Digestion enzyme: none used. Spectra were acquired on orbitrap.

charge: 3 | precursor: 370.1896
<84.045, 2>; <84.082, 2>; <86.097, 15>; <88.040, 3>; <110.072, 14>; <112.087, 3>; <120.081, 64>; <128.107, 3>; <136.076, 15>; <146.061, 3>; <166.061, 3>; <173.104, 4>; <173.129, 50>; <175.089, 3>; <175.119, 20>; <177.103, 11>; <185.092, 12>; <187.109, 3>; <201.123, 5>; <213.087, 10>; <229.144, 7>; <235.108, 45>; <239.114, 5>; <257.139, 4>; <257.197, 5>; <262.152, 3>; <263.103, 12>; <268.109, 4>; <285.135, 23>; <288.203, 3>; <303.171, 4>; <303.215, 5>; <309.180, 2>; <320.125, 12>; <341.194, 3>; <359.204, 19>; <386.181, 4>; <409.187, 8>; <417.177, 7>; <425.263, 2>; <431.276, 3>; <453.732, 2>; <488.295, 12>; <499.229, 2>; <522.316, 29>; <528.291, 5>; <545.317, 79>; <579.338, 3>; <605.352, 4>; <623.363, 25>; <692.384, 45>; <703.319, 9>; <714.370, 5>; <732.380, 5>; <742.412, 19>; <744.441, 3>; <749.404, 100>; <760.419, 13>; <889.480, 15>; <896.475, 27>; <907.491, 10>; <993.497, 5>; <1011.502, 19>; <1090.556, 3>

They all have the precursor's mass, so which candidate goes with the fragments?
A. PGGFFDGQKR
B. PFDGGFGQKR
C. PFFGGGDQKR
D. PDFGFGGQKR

PDFGFGGQKR, labeled D.

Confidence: high, 99%
Explained peaks:
- imm(Q-NH3), 84.045
- imm(K-NH3), 84.082
- imm(D), 88.040
- imm(R-NH3), 112.087
- imm(F), 120.081
- y1, 175.119
- a2, 185.092
- b2, 213.087
- internal DF-CO, 235.108
- internal DF, 263.103
- y2, 303.215
- internal DFG, 320.125
- internal FGFG, 409.187
- b4, 417.177
- y3, 431.276
- y4, 488.295
- y5-NH3, 528.291
- y5, 545.317
- y6, 692.384
- y7-NH3, 732.380
- y7, 749.404
- y8, 896.475
- y9-H2O, 993.497
- y9, 1011.502
Further peaks fit a co-eluting peptide: SLFHTPHLR (3+, m/z 369.87): b2 201.123, y2 288.203, y3 425.263, y4 522.316, y5 623.363, y6 760.419, y7 907.491